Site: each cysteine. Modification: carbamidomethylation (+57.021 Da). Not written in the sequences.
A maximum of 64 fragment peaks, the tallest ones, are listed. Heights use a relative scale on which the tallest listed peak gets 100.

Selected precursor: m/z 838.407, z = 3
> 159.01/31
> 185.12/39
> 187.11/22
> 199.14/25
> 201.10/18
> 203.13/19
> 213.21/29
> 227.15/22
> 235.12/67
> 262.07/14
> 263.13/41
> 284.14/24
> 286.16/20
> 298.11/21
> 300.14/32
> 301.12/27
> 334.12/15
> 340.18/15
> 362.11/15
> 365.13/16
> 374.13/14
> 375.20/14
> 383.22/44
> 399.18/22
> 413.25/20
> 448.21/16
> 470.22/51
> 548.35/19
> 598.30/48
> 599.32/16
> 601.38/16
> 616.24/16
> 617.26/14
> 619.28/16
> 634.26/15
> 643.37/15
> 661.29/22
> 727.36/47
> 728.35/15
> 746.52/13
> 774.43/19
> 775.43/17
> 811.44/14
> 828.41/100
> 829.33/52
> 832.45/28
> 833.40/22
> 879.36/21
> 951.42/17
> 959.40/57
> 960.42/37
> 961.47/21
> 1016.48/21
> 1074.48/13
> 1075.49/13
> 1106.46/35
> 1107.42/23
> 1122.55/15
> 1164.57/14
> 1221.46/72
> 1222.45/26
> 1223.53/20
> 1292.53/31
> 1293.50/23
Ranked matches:
#1 YVVGELIWNFADFMTEQSPTR[+10.0083], 0.99
Modified residues: a heavy SILAC label on R21; Formula: C109[13C]6H167N23[15N]4O34S; Share of listed intensity explained: 61%; Bonds covered: 17 of 20; From protein: Beta-glucuronidase (GUSB, P08236); Organism: Homo sapiens; Precursor neutral mass: 2512.199 Da; Residues the ladder does not order: Y1-V2, G4-E5, W8-N9
Fragment matches: 159.01 [imm. W], 185.12 [y1], 235.12 [a2], 263.13 [b2], 286.16 [y2], 300.14 [y5^2+], 334.12 [a3], 362.11 [b3], 383.22 [y3], 470.22 [y4], 548.35 [b5], 598.30 [y5], 599.32 [y5 M+1], 643.37 [b6-H2O], 661.29 [b6], 727.36 [y6], 728.35 [y6 M+1], 774.43 [b7], 828.41 [y7], 829.33 [y7 M+1], 832.45 [precursor-H2O^3+], 959.40 [y8], 1074.48 [b9], 1106.46 [y9], 1107.42 [y9 M+1], 1221.46 [y10], 1222.45 [y10 M+1], 1292.53 [y11], 1293.50 [y11 M+1]

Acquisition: The sample material stems from Homo sapiens. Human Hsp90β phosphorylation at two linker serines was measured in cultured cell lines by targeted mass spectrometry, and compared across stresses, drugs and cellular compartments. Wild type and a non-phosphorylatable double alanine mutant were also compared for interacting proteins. MS/MS acquired on Orbitrap Fusion. Fragment masses are of low resolution, good to about 0.5 m/z.